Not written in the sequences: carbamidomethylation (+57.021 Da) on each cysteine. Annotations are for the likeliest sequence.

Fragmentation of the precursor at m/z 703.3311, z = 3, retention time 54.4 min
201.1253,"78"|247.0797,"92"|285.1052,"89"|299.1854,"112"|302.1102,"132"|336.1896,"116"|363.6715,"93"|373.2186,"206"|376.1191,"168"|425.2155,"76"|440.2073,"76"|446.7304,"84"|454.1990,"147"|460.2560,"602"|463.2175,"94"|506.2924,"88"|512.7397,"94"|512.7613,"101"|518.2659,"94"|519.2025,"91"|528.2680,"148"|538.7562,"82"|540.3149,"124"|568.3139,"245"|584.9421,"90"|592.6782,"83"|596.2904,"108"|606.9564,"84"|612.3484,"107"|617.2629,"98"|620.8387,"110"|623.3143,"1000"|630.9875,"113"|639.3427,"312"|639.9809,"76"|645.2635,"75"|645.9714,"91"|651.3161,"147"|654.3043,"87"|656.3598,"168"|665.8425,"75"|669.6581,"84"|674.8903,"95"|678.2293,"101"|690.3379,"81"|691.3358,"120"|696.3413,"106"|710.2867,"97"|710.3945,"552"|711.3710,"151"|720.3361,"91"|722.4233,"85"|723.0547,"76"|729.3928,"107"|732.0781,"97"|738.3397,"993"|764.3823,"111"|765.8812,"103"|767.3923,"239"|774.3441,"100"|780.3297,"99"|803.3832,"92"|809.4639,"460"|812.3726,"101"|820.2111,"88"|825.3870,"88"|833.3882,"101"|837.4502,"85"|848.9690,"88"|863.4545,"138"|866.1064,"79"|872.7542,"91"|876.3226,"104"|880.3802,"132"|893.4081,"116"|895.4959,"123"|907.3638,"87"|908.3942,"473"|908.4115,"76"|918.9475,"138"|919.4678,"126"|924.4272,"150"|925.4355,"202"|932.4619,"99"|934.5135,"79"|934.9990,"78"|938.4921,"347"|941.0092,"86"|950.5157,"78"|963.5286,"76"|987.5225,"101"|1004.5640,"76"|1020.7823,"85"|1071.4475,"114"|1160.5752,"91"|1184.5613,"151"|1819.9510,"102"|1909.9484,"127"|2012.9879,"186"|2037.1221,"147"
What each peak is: {"373.2186": "y3", "460.2560": "y4", "623.3143": "y5", "738.3397": "y6", "924.4272": "y7", "568.3139": "b4", "639.3427": "b5", "710.3945": "b6", "809.4639": "b7", "938.4921": "b8", "1184.5613": "b10", "720.3361": "y6-18", "454.1990": "y7-17^2+", "908.3942": "b15-17^2+", "540.3149": "a4", "376.1191": "internal-EMD"}
Proposed sequence: KYYIAAVEMDWDYSPTR (0.99)
Elemental formula: C97H138N22O29S
Residues the ladder does not order: K1-I4, M9-D10, P15-R17

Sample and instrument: Digestion: trypsin. Spectra from timsTOF Pro.